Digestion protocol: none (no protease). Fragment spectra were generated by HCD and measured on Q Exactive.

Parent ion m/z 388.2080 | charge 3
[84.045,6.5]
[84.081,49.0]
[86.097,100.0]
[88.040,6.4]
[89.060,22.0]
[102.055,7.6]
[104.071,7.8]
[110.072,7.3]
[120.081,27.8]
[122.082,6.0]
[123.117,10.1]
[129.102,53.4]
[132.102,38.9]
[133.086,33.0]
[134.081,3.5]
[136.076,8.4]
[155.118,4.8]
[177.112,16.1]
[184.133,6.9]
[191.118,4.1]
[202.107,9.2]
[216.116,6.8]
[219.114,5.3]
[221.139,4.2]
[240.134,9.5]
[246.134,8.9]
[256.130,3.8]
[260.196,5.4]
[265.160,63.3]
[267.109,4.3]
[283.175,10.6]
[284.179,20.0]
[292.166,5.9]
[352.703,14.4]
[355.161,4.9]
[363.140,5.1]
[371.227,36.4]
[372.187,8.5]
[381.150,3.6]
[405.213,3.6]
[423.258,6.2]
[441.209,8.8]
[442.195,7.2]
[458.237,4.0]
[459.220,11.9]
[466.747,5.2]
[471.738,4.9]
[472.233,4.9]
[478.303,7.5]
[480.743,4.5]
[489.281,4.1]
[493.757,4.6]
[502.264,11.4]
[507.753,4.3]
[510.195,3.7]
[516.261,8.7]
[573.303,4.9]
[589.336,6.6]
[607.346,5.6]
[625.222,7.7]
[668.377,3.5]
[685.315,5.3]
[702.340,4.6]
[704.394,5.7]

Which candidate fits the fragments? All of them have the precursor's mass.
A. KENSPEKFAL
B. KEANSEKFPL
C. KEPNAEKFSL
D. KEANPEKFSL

Candidate A, KENSPEKFAL. How many b and y ions does each candidate match? 10 for A, 2 for B, 2 for C and 2 for D.

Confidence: 0.99
Assigned peaks: 84.045 = immonium E-18, 84.081 = immonium K-17, 86.097 = immonium L/I, 102.055 = immonium E, 120.081 = immonium F, 132.102 = y_1, 240.134 = b_2-18, 352.703 = y_6^2, 355.161 = b_3-17, 372.187 = b_3, 405.213 = int EKF, 441.209 = b_4-18, 442.195 = b_4-17, 459.220 = b_4, 471.738 = b_8-18^2, 472.233 = b_8-17^2, 478.303 = y_4, 480.743 = b_8^2, 502.264 = int PEKF, 507.753 = b_9-17^2, 516.261 = b_9^2, 573.303 = int PEKFA, 589.336 = y_5-18, 607.346 = y_5, 685.315 = b_6, 704.394 = y_6